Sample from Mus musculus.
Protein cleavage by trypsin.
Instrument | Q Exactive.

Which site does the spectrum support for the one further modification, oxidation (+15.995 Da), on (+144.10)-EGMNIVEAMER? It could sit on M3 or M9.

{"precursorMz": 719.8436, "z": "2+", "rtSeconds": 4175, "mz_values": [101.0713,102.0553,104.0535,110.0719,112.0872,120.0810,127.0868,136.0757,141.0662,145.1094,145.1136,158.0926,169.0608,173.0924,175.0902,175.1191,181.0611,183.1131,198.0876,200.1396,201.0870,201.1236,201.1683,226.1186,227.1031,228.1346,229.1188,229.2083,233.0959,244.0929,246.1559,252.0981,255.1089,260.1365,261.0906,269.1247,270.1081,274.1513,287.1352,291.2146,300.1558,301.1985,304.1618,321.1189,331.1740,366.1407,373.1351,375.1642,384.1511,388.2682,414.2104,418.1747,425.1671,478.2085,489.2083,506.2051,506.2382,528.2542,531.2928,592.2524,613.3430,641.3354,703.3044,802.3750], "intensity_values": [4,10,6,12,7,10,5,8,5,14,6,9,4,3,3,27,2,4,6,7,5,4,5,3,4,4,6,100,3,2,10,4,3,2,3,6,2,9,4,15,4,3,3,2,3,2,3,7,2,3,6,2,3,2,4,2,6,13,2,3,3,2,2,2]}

b3 at 478.2085, y4 at 506.2382 and b4 at 592.2524: consistent with M3, not with M9. Result: site M3, (+144.10)-EGM(+15.99)NIVEAMER.

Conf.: 99%
Identified fragments: 102.06 [immonium E], 104.05 [immonium M], 112.09 [immonium R-NH3], 145.11 [cleaved tag], 158.09 [y1-NH3], 175.12 [y1], 246.16 [a1], 274.15 [b1], 287.14 [y2-NH3], 300.16 [internal VEA], 304.16 [y2], 331.17 [b2], 414.21 [b3-CH4SO], 418.17 [y3-NH3], 478.21 [b3], 489.21 [y4-NH3], 506.24 [y4], 528.25 [b4-CH4SO], 592.25 [b4], 641.34 [b5-CH4SO]